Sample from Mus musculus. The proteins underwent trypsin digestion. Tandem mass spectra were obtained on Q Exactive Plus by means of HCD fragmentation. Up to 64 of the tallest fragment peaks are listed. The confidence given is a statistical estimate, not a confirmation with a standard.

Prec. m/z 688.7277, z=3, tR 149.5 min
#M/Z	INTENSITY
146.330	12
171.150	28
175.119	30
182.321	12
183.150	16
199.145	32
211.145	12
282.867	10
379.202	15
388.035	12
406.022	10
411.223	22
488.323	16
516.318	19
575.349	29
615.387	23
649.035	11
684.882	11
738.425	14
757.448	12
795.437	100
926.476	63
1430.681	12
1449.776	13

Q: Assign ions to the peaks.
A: 175.119 [y1], 488.323 [y4], 575.349 [y5], 795.437 [y7], 926.476 [y8], 1449.776 [y13], 199.145 [b2], 516.318 [b5], 615.387 [b6], 171.150 [a2], 183.150 [PL-CO internal], 211.145 [PL internal], 411.223 [PLAE internal]

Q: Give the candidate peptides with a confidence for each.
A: VVLGFVPLAEIMGYSTVLR (99%)

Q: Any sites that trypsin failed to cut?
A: Zero.

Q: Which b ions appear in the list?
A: b2, b5 and b6.